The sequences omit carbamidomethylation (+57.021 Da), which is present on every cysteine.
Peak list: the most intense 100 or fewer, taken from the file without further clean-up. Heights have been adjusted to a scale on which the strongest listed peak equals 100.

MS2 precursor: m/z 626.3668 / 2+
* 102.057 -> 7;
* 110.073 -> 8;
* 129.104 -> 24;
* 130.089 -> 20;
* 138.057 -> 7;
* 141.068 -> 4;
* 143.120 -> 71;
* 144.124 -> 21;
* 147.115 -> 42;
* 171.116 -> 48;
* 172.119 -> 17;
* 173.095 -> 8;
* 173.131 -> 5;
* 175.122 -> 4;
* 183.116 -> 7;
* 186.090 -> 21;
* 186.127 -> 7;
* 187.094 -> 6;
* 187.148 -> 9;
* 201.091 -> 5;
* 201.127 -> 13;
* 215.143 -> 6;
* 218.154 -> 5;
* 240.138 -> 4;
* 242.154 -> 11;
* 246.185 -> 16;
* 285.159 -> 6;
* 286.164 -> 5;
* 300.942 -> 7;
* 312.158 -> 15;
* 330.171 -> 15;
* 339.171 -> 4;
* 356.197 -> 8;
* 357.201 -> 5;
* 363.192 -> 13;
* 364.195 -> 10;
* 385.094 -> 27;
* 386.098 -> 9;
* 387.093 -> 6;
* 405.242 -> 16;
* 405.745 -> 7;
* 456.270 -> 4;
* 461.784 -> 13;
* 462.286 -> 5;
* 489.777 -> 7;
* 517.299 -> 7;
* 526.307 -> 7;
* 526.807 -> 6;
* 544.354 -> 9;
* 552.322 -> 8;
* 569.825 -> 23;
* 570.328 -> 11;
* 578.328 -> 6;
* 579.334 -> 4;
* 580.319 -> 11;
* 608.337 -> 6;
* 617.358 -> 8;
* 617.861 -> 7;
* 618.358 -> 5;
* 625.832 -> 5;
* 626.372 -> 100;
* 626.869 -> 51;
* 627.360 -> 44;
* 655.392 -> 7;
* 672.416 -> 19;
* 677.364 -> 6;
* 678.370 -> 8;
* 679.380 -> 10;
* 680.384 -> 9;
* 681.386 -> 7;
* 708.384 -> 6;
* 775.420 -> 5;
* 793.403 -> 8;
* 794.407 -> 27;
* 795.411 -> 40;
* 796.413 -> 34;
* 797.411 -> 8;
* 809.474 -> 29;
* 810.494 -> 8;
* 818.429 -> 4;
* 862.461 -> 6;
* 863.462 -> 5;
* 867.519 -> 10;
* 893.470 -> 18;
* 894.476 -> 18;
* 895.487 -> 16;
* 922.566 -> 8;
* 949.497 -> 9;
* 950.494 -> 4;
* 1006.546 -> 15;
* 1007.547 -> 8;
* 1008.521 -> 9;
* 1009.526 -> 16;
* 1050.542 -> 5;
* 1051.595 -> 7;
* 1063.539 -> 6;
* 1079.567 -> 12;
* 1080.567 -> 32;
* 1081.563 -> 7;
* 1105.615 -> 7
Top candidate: LSELHQQGLVK
Conf.: near certain, 99%
Mods: none
Chemical formula: C55H94N16O17
Theoretical neutral mass: 1250.6983 Da
Precursor mass error: +16.6 ppm
Backbone bonds with an ion: 9 of 10
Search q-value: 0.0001
Neutral mass: 1250.719 Da
Residues the ladder does not order: Q7-G8
Assigned peaks:
102.057 imm(E)
110.073 imm(H)
129.104 y1-H2O
130.089 y1-NH3
147.115 y1
173.131 a2
183.116 b2-H2O
201.127 b2
246.185 y2
312.158 b3-H2O
330.171 b3
405.242 y7++
405.745 y7++ isotope
461.784 y8++
462.286 y8++ isotope
517.299 y9-H2O++
526.307 y9++
526.807 y9++ isotope
544.354 y5
552.322 a5
569.825 y10++
570.328 y10++ isotope
580.319 b5
617.358 p-H2O++
617.861 p-H2O++ isotope
618.358 p-H2O++ 2nd isotope
655.392 y6-NH3
672.416 y6
680.384 a6
681.386 a6 isotope
708.384 b6
809.474 y7
818.429 b7-H2O
893.470 b8
894.476 b8 isotope
895.487 b8 2nd isotope
922.566 y8
1006.546 b9
1007.547 b9 isotope
1105.615 b10

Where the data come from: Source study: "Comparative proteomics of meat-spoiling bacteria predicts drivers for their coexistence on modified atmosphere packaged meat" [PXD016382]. Sample conditions: material: bacterial cells; medium: meat simulation medium; time: exponential growth phase. The digest was prepared with trypsin. Fragmentation was carried out by HCD, with Q Exactive HF-X as the instrument.